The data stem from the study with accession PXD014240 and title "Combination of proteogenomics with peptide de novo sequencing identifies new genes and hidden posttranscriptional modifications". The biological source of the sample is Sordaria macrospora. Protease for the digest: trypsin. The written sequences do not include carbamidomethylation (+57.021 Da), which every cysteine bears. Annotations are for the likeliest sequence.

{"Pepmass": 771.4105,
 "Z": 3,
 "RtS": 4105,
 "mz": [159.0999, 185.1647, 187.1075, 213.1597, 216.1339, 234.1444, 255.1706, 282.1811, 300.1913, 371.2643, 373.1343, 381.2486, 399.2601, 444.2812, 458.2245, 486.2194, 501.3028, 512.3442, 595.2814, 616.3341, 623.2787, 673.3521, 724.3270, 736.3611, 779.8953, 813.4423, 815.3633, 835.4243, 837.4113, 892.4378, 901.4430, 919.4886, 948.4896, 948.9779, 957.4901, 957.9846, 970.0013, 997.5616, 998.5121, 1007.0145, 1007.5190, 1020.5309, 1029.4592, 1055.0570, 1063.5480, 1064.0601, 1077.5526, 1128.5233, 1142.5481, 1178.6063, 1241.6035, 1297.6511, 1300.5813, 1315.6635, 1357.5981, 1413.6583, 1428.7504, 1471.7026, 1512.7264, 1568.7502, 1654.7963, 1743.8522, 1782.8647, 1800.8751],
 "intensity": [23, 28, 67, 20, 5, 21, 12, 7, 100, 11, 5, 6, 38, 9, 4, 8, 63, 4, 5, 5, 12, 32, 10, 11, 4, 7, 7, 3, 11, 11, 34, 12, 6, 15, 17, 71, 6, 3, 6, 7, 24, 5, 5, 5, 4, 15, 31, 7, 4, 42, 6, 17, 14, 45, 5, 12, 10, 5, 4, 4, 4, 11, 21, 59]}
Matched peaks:
- 234.14: y2 +SK
- 444.28: y4 +PI
- 501.30: y5 +G
- 616.33: y6 +D
- 673.35: y7 +G
- 919.49: y9 +FV
- 1020.53: y10 +T
- 1077.55: y11 +G
- 1178.61: y12 +T
- 1315.66: y13 +H
- 1428.75: y14 +L
- 1743.85: y17 +ADE
- 1800.88: y18 +G
- 957.49: y19 2+ +I
- 1007.01: y20 2+ +V
- 187.11: b2 +SV
- 300.19: b3 +L
- 399.26: b4 +V
- 512.34: b5 +I
- 997.56: b10
- 216.13: y2-H2O
- 1297.65: y13-H2O
- 1654.80: y16-H2O
- 1782.86: y18-H2O
- 948.98: y19-NH3 2+
- 998.51: y20-NH3 2+
- 282.18: b3-H2O
- 381.25: b4-H2O
- 371.26: a4
- 185.16: int(VL-CO)
- 213.16: int(VL)
- 373.13: int(GADE)
Top hit: SVLVIGADELHTGTFVGDGPISK (near certain, 99%)
PTMs: none | Calculated mass: 2311.2060 Da | Mass error: +1.6 ppm | Intensity explained: 67% | Cleavages seen: 16 of 22 | Taxon: Sordaria macrospora | Measured neutral mass: 2311.210 Da